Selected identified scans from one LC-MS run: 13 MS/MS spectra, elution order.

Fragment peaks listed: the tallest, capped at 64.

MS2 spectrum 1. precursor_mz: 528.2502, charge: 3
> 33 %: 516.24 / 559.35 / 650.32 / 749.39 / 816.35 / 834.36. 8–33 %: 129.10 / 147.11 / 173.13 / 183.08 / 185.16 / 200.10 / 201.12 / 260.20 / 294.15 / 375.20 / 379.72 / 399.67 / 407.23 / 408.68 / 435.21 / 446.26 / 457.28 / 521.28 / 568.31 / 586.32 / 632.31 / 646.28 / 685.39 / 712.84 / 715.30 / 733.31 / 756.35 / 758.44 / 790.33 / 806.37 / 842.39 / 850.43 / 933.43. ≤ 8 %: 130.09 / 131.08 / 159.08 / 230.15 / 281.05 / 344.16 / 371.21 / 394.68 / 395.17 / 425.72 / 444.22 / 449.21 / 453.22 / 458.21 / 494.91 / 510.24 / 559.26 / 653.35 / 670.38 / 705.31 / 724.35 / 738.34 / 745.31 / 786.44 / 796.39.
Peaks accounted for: y1 +K = 147.11; y2 +M(+15.99) = 294.15; y3 +L = 407.23; y4 +N = 521.28; y5 +E = 650.32; y6 +V = 749.39; y6++ = 375.20; y7 +T = 850.43; y7++ = 425.72; y12++ = 712.84; y13++ +S = 756.35; b2 +AS = 159.08; b4 +ER = 444.22; b6 +DS = 646.28; b7 +S = 733.31; b8 +T = 834.36; b9 +V = 933.43; y1-H2O = 129.10; y1-NH3 = 130.09; y2-CH4SO = 230.15; y4-CH4SO = 457.28; y5-CH4SO = 586.32; y5-H2O = 632.31; y6-CH4SO = 685.39; y7-CH4SO = 786.44; y13-CH4SO++ = 724.35; b7-H2O = 715.30; b8-H2O = 816.35; b8-H2O++ = 408.68; b9-H2O++ = 458.21; a2 = 131.08; a7 = 705.31; a8 = 806.37; int(TV-CO) = 173.13; int(TV) = 201.12
Matches:
1. ASERDSSTVENLM(+15.99)K, almost certain, 99%
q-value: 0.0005

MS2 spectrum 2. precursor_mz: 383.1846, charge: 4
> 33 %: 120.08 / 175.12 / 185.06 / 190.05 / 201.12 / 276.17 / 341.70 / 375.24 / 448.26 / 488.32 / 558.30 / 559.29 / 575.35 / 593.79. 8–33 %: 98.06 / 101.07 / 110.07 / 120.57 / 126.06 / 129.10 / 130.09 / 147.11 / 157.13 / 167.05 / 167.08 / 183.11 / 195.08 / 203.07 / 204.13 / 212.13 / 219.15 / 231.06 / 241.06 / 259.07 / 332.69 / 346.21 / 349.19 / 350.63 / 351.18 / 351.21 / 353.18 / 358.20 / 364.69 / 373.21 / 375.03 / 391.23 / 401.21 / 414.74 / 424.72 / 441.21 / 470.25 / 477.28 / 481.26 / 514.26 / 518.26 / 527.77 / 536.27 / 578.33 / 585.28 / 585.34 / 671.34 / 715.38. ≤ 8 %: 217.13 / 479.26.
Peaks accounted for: y1 +K = 147.11; y4 +SSR = 477.28; y5 +T = 578.33; y6 +H = 715.38; y6++ = 358.20; y7++ +I = 414.74; y8++ +E = 479.26; y10++ +ND = 593.79; b2 +DD = 231.06; y1-H2O = 129.10; y1-NH3 = 130.09; y6-H2O++ = 349.19; y8-H2O++ = 470.25; y9-H2O++ = 527.77; y10-NH3++ = 585.28; a2 = 203.07; Imm-H = 110.07
Matches:
1. DDINDEIHTSSRK, almost certain, 99%
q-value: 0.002

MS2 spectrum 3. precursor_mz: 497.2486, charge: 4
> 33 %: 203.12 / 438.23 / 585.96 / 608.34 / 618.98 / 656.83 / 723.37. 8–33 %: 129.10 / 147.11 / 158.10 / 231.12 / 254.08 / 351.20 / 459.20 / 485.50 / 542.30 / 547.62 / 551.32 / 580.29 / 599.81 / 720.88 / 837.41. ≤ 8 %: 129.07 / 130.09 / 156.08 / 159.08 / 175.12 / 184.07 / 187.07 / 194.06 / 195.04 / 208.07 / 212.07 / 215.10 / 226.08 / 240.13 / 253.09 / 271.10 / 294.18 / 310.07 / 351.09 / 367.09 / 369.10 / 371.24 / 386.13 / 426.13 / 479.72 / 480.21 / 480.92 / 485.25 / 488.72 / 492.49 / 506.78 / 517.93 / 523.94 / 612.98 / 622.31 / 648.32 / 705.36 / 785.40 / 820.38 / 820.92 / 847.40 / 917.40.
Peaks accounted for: y1 +R = 175.12; y3 +PV = 371.24; y8++ = 506.78; y9++ +A = 542.30; y10++ +D = 599.81; y11++ +N = 656.83; y12++ +K = 720.88; y12+++ = 480.92; y13++ +E = 785.40; y13+++ = 523.94; y14++ +A = 820.92; y14+++ = 547.62; y15+++ +D = 585.96; y16+++ +V = 618.98; b2 +MV = 231.12; y11-NH3++ = 648.32; a2 = 203.12; int(DA-CO) = 159.08; int(DA) = 187.07; int(VD) = 215.10
Matches:
1. MVDAEKNDANIREEPVR, almost certain, 99%
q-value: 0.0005

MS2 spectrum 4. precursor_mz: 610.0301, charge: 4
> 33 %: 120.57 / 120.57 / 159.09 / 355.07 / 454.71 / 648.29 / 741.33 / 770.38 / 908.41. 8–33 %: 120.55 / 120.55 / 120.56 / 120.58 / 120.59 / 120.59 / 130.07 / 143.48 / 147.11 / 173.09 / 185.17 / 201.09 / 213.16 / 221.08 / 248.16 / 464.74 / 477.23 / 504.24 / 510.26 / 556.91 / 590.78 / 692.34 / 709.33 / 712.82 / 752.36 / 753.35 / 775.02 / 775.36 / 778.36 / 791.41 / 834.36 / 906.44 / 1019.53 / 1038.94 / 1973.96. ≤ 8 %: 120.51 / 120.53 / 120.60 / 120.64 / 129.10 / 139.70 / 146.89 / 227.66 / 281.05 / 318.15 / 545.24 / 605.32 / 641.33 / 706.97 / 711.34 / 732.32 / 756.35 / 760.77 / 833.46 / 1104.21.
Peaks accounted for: y1 +K = 147.11; y2 +T = 248.16; y4 +ND = 477.23; y5 +K = 605.32; y6 +M(+15.99) = 752.36; y10++ = 590.78; y11++ +D = 648.29; y12++ +E = 712.82; y13++ +G = 741.33; y14++ +W = 834.36; y20+++ = 775.02; b6 = 641.33; b7 +E = 770.38; y1-H2O = 129.10; y3-H2O++ = 173.09; y13-CH4SO++ = 709.33; y13-H2O++ = 732.32; b7-NH3 = 753.35; Imm-W = 159.09; y20+++ 13C = 775.36
Matches:
1. NGIRAEEWGEDDEAIM(+15.99)KNDTK, almost certain, 99%
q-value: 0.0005

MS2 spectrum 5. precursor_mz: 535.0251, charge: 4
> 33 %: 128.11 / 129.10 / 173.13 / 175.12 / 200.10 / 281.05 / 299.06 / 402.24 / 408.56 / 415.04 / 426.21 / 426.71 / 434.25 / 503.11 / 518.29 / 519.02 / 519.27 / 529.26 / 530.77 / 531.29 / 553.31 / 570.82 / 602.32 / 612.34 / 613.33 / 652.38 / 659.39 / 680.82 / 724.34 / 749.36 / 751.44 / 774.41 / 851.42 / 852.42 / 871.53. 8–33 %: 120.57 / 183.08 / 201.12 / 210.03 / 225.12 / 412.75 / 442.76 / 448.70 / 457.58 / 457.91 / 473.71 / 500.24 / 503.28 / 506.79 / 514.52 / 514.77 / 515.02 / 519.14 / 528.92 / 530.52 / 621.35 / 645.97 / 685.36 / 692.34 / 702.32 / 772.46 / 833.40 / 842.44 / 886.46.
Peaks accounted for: y1 +R = 175.12; y3 +NI = 402.24; y4 +E = 531.29; y5 +A = 602.32; y6 +M(+15.99) = 749.36; y7++ +M(+15.99) = 448.70; b4 = 500.24; b5 +L = 613.33; b9++ = 506.79; b10++ +Q = 570.82; b11++ +T = 621.35; y6-CH4SO = 685.36; b11-H2O++ = 612.34; prec-CH4SO++++ = 519.02; prec-H2O++++ = 530.52; prec-NH3++++ = 530.77; prec-CH4SO++++ 13C = 519.27
Matches:
1. RVDELKGTLQTM(+15.99)M(+15.99)AENIR, almost certain, 99%
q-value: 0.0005

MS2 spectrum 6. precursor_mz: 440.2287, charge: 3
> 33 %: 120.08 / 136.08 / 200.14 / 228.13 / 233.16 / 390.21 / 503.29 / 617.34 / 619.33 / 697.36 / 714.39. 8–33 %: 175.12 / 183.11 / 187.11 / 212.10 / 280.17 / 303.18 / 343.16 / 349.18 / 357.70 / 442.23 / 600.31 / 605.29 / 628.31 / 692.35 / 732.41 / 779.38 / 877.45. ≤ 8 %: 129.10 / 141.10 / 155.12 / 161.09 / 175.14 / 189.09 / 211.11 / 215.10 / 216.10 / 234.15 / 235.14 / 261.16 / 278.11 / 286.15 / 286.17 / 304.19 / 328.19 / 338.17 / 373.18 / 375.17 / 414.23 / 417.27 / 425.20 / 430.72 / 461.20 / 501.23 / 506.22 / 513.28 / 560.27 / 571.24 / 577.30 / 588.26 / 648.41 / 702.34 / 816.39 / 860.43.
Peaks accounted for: y1 +R = 175.12; y2 +Q = 303.18; y3 +S = 390.21; y4 +I = 503.29; y5 +N = 617.34; y6 +P = 714.39; y6++ = 357.70; y7 +Y = 877.45; b2 +NL = 228.13; b3 +D = 343.16; b4 +V = 442.23; b5 +Y = 605.29; b6 +P = 702.34; b7 +N = 816.39; y2-NH3 = 286.15; y3-NH3 = 373.18; y5-NH3 = 600.31; y6-NH3 = 697.36; y6-NH3++ = 349.18; y7-NH3 = 860.43; y7-NH3++ = 430.72; b2-NH3 = 211.11; b4-NH3 = 425.20; b5-NH3 = 588.26; a2 = 200.14; a4 = 414.23; int(DV-CO) = 187.11; int(PN) = 212.10; int(DV) = 215.10; int(SQ) = 216.10; int(LDV) = 328.19; int(YPN) = 375.17; Imm-Y = 136.08
Matches:
1. NLDVYPNISQR, almost certain, 99%
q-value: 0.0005

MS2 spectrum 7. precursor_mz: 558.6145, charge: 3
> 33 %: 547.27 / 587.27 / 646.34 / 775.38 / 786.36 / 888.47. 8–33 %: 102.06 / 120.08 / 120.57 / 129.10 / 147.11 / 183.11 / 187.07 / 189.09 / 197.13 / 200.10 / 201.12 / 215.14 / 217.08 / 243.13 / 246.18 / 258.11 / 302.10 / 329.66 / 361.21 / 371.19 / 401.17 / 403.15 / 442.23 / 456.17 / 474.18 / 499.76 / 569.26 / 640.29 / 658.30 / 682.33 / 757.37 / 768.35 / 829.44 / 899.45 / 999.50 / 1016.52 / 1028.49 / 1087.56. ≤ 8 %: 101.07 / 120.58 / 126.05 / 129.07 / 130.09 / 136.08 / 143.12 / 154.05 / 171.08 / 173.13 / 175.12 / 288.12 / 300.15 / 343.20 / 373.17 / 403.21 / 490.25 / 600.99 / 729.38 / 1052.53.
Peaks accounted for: y1 +K = 147.11; y2 +V = 246.18; y3 +D = 361.21; y4 +E = 490.25; y5 +G = 547.27; y6 +V = 646.34; y7 +E = 775.38; y8 +L = 888.47; y9 +Q = 1016.52; y10 +A = 1087.56; y14++ = 729.38; b2 +SE = 217.08; b3 +A = 288.12; b4 +D = 403.15; b5 +A = 474.18; b6 +L = 587.27; b7 +A = 658.30; b8 +Q = 786.36; b9 +L = 899.45; b10 +E = 1028.49; y1-H2O = 129.10; y1-NH3 = 130.09; y3-H2O = 343.20; y7-H2O = 757.37; y9-NH3 = 999.50; y9-H2O++ = 499.76; b5-H2O = 456.17; b6-H2O = 569.26; b7-H2O = 640.29; b8-H2O = 768.35; a2 = 189.09; int(AD) = 187.07; int(AQ) = 200.10; int(LE-CO) = 215.14; int(LE) = 243.13; int(ADA) = 258.11; int(DAL) = 300.15; int(GED) = 302.10; int(QLE) = 371.19; int(VGED) = 401.17; int(AQLE) = 442.23; Imm-Q = 101.07; Imm-E = 102.06
Matches:
1. SEADALAQLEVGEDVK, almost certain, 99%
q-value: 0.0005

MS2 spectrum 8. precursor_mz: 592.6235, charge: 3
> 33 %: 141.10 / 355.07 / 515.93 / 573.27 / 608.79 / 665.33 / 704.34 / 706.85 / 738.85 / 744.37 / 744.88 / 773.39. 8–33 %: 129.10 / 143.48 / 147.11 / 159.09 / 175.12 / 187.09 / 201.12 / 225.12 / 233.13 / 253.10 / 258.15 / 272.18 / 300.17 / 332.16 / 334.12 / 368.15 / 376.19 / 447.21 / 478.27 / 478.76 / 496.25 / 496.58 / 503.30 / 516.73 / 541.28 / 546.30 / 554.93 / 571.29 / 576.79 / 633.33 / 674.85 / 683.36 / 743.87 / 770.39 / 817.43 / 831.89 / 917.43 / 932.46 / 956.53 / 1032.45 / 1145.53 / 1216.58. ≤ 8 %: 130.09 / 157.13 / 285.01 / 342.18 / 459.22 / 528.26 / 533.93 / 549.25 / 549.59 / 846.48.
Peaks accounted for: y1 +R = 175.12; y3 +NS = 376.19; y5 +GI = 546.30; y6 +H = 683.36; y6++ = 342.18; y7 +S = 770.39; y8 +M(+15.99) = 917.43; y8++ = 459.22; y9 +D = 1032.45; y9++ = 516.73; y10 +L = 1145.53; y10++ = 573.27; y11 +A = 1216.58; y11++ = 608.79; y12++ +I = 665.33; y13++ +M(+15.99) = 738.85; y14++ +W = 831.89; y14+++ = 554.93; b2 +LW = 300.17; b3 +M(+15.99) = 447.21; y10-CH4SO++ = 541.28; y11-CH4SO++ = 576.79; y12-CH4SO++ = 633.33; y13-CH4SO++ = 706.85; a2 = 272.18; prec-CH4SO+++ = 571.29; int(M(+15.99)IA) = 332.16; Imm-W = 159.09
Matches:
1. LWM(+15.99)IALDM(+15.99)SHGINSR, almost certain, 99%
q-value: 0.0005

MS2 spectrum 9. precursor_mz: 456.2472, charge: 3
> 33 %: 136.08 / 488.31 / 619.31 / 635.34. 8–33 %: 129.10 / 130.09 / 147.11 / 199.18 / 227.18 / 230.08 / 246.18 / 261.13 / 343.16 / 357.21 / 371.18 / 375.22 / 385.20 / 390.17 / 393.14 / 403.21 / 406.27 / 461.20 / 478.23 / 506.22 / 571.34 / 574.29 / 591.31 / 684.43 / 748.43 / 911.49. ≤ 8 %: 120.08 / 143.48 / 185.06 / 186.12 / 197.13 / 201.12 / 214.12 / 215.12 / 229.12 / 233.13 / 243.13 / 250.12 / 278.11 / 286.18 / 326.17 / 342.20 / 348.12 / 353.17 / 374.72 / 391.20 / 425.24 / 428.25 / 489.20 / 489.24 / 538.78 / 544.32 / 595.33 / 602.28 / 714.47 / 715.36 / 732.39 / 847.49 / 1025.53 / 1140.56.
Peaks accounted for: y1 +K = 147.11; y2 +V = 246.18; y3 +E = 375.22; y4 +L = 488.31; y5 +M(+15.99) = 635.34; y6 +L = 748.43; y6++ = 374.72; y7 +Y = 911.49; y8 +N = 1025.53; y9 +D = 1140.56; b2 +IL = 227.18; b3 +D = 342.20; b5 +NY = 619.31; b6 +L = 732.39; y1-H2O = 129.10; y1-NH3 = 130.09; y3-H2O = 357.21; y5-CH4SO = 571.34; y6-CH4SO = 684.43; y7-CH4SO = 847.49; b5-NH3 = 602.28; b6-NH3 = 715.36; a2 = 199.18; a5 = 591.31; int(LD-CO) = 201.12; int(LD) = 229.12; int(DN) = 230.08; int(LM(+15.99)-CO) = 233.13; int(LE) = 243.13; int(NY-CO) = 250.12; int(LM(+15.99)) = 261.13; int(NY) = 278.11; int(LDN) = 343.16; int(M(+15.99)LE) = 390.17; int(NYL) = 391.20; int(DNY) = 393.14; int(M(+15.99)LEV) = 489.24; int(LDNY) = 506.22; Imm-Y = 136.08
Matches:
1. ILDNYLM(+15.99)LEVK, almost certain, 99%
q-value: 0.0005

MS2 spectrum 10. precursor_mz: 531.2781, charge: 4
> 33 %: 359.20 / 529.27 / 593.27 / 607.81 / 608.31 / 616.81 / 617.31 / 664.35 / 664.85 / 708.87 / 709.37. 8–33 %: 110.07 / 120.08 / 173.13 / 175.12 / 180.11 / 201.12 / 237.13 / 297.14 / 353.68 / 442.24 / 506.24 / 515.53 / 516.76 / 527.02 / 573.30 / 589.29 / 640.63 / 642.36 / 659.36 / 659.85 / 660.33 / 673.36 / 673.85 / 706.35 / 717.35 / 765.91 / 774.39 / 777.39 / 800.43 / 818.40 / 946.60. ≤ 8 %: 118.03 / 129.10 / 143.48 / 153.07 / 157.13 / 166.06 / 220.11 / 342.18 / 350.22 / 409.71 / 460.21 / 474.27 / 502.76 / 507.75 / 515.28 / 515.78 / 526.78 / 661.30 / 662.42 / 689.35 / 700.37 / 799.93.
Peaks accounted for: y1 +R = 175.12; y3 +PS = 359.20; y3++ = 180.11; y4 +M(+15.99) = 506.24; y5 +S = 593.27; y5++ = 297.14; y6 +L = 706.35; y6++ = 353.68; y7 +A = 777.39; b2 +VH = 237.13; b3 +I = 350.22; b8++ = 460.21; b9++ +L = 516.76; b10++ +L = 573.30; b11++ +S = 616.81; b12++ +L = 673.36; b13++ +A = 708.87; y3-NH3 = 342.18; y4-CH4SO = 442.24; y5-CH4SO = 529.27; y6-CH4SO = 642.36; b9-H2O++ = 507.75; b11-H2O++ = 607.81; b11-NH3++ = 608.31; b12-H2O++ = 664.35; b12-NH3++ = 664.85; b15-H2O++ = 799.93; b15-NH3++ = 800.43; prec-CH4SO++++ = 515.28; prec-H2O++++ = 526.78; prec-NH3++++ = 527.02; int(LS-CO) = 173.13; int(LS) = 201.12; Imm-H = 110.07; prec-CH4SO++++ 13C = 515.53; prec-CH4SO++++ 13C2 = 515.78; b11++ 13C = 617.31; b12++ 13C = 673.85; b13++ 13C = 709.37
Matches:
1. VHINGC(+57.02)HTLLSLALSM(+15.99)PSR, almost certain, 99%
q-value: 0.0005

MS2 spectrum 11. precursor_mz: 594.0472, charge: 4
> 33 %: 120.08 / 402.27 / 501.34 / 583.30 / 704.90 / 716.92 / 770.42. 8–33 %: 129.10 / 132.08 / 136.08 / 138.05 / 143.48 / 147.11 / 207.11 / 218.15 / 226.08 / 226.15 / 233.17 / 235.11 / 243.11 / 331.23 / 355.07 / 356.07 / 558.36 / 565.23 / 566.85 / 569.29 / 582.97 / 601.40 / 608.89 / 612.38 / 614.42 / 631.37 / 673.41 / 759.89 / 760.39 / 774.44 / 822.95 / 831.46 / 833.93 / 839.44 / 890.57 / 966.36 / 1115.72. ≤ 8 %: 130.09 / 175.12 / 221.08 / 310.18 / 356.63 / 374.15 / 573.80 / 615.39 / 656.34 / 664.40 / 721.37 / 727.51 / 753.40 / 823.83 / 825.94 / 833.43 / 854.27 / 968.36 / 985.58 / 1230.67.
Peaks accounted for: y1 +K = 147.11; y2 +A = 218.15; y3 +L = 331.23; y4 +A = 402.27; y5 +V = 501.34; y6 +L = 614.42; y7 +L = 727.51; y8 +Y = 890.57; y10 +PK = 1115.72; y10++ = 558.36; y11++ +T = 608.89; y12++ +E = 673.41; y13++ +S = 716.92; y14++ +D = 774.44; y15++ +N = 831.46; b2 +FS = 235.11; b5 +NTD = 565.23; b14++ = 823.83; y1-H2O = 129.10; y1-NH3 = 130.09; y12-H2O++ = 664.40; y15-NH3++ = 822.95; a2 = 207.11; int(PK) = 226.15; int(PKYLL) = 615.39; Imm-F = 120.08; Imm-Y = 136.08
Matches:
1. FSNTDM(+15.99)NDSETPKYLLVALAK, almost certain, 99%
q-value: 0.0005

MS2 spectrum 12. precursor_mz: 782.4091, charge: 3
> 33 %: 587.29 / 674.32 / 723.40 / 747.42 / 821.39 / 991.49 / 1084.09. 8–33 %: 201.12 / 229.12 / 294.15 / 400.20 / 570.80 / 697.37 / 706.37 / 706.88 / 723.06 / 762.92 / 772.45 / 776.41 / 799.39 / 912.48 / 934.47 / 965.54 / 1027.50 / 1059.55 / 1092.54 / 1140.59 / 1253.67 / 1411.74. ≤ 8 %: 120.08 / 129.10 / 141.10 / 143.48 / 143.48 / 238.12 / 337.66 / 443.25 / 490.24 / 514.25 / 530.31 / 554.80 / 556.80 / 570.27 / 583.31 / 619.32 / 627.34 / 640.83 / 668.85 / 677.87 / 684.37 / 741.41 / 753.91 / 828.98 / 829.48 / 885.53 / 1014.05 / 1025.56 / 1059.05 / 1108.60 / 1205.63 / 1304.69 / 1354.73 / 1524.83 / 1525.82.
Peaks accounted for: y5 = 490.24; y6 +P = 587.29; y6++ = 294.15; y7 +S = 674.32; y7++ = 337.66; y8 +F = 821.39; y9 +L = 934.47; y10 +G = 991.49; y11 +T = 1092.54; y12 +L = 1205.63; y20++ = 1059.05; b2 +VE = 229.12; b8 = 912.48; b9 +D = 1027.50; b9++ = 514.25; b10 +I = 1140.59; b10++ = 570.80; b11 +L = 1253.67; b11++ = 627.34; b12 +T = 1354.73; b12++ = 677.87; b13 +G = 1411.74; b13++ = 706.37; b14 +L = 1524.83; b14++ = 762.92; y6-NH3 = 570.27; b12-H2O++ = 668.85; b13-H2O++ = 697.37; b14-H2O++ = 753.91; a2 = 201.12; prec-H2O+++ = 776.41; int(ITDI) = 443.25; int(PERSIT) = 684.37; Imm-F = 120.08; b13++ 13C = 706.88; y20++ 13C = 1059.55; b14 13C = 1525.82
Matches:
1. VEPERSITDILTGLFSPGSGNR, highly likely, 95%
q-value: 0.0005

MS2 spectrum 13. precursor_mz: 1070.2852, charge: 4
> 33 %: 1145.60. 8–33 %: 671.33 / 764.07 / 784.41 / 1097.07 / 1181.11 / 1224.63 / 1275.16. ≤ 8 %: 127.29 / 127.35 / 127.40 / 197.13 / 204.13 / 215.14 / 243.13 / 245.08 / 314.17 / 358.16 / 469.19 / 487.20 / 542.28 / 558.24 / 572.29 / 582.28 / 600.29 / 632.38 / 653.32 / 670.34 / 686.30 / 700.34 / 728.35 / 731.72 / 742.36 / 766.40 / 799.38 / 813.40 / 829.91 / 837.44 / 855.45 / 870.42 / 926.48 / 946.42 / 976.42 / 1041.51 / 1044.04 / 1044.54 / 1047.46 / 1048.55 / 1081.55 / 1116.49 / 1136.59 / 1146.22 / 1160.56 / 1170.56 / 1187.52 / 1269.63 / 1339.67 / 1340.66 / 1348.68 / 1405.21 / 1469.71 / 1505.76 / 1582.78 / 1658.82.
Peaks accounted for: y2 +GK = 204.13; y15 = 1658.82; y15++ = 829.91; y19++ = 1048.55; y20++ +P = 1097.07; y20+++ = 731.72; y21++ +P = 1145.60; y21+++ = 764.07; y22++ +A = 1181.11; y23++ +S = 1224.63; y24++ +T = 1275.16; y25++ +M(+15.99) = 1348.68; y26++ +L = 1405.21; b2 +EL = 243.13; b4 +ED = 487.20; b5 +I = 600.29; b6 +A = 671.33; b7 +L = 784.41; b8 +A = 855.45; b9 +A = 926.48; b10 +D = 1041.51; b11 +E = 1170.56; b12 +V = 1269.63; b13 +A = 1340.66; b14 +E = 1469.71; b15 +L = 1582.78; y21-H2O++ = 1136.59; y25-H2O++ = 1339.67; b4-H2O = 469.19; b5-H2O = 582.28; b6-H2O = 653.32; b7-H2O = 766.40; b8-H2O = 837.44; a2 = 215.14; a5 = 572.29; int(ED) = 245.08; int(AEL) = 314.17; int(LED) = 358.16; int(PPPQLV) = 632.38
Matches:
1. ELEDIALAADEVAELM(+15.99)TSAPPPQLVGPSAEMREEIQNIGK, almost certain, 99%
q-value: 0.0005

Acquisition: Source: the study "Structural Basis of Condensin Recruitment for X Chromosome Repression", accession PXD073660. Organism: Caenorhabditis elegans. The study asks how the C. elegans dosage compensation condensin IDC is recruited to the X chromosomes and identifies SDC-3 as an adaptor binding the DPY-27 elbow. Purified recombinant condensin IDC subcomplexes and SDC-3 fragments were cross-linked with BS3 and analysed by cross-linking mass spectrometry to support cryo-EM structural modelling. The sample: treatment: BS3 cross-linking; dose: 0.5 mM BS3; extract: in-gel trypsin digest of cross-linked bands. The digest was prepared with trypsin. These spectra were measured on Orbitrap Ascend.